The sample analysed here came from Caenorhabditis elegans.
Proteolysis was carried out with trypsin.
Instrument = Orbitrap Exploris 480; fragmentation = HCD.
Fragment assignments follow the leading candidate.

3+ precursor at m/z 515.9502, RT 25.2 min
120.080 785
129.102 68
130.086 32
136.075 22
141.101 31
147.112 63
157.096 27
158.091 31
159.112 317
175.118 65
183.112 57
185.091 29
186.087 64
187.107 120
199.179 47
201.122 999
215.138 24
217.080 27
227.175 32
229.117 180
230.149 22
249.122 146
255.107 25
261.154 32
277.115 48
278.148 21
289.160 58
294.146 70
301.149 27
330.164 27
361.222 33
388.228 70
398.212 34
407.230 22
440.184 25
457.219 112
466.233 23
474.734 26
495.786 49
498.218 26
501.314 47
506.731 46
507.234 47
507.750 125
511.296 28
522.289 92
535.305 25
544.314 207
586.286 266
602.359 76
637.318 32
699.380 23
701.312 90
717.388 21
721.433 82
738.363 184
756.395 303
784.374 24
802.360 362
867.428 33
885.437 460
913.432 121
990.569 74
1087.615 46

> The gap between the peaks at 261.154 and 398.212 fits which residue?
The match is histidine (H): gap 137.058, residue mass 137.059.

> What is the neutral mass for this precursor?
The calculation (m/z − 1.00728) × 3 returns 1544.829 Da.

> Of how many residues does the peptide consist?
It contains 15 residues.

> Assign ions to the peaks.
{"a2": 159.112, "y10^2": 544.314, "b2": 187.107, "y6": 721.433, "y9": 990.569, "y7-17^2": 388.228, "y1-18": 129.102, "y1": 147.112, "y9^2": 495.786, "y10": 1087.615, "y3": 398.212, "y6^2": 361.222, "y1-17": 130.086, "y2": 261.154, "y4": 511.296, "b3": 301.149, "y10-18^2": 535.305}

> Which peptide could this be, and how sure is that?
SVNASPPTAPIIHNK [99%]

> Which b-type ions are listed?
b2 and b3.